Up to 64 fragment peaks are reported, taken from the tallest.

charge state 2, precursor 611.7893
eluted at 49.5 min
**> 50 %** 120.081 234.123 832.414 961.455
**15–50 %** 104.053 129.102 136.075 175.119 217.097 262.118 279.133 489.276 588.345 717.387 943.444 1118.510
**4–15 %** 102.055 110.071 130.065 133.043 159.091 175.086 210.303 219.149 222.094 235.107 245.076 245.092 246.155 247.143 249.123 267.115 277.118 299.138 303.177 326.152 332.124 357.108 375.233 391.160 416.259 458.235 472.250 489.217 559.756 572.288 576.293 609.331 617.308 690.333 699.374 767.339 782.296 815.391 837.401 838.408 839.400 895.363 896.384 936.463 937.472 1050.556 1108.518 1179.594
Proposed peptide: NFEDEVNSLR
Probability correct: 0.99
PTMs: none
Formula: C51H79N15O20
Calculated mass: 1221.5626 Da
Share of listed intensity explained: 58%
Bond coverage: 8 of 9
Neutral mass: 1221.564 Da
Peak identities:
ion	m/z
immonium E	102.06
immonium F	120.08
y1	175.12
a2	234.12
int ED	245.08
b2-NH3	245.09
int FE-CO	249.12
b2	262.12
int FE	277.12
y3	375.23
b3	391.16
y4-NH3	472.25
y4	489.28
y5	588.35
y6-H2O	699.37
y6	717.39
y7-NH3	815.39
y7	832.41
y8-H2O	943.44
y8	961.46
y9	1108.52

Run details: Origin (species): Actinia fragacea. Sample conditions: material: nematocysts; extract: SDT buffer protein extract, trypsin digest. Enzyme: trypsin. Run on Q Exactive HF.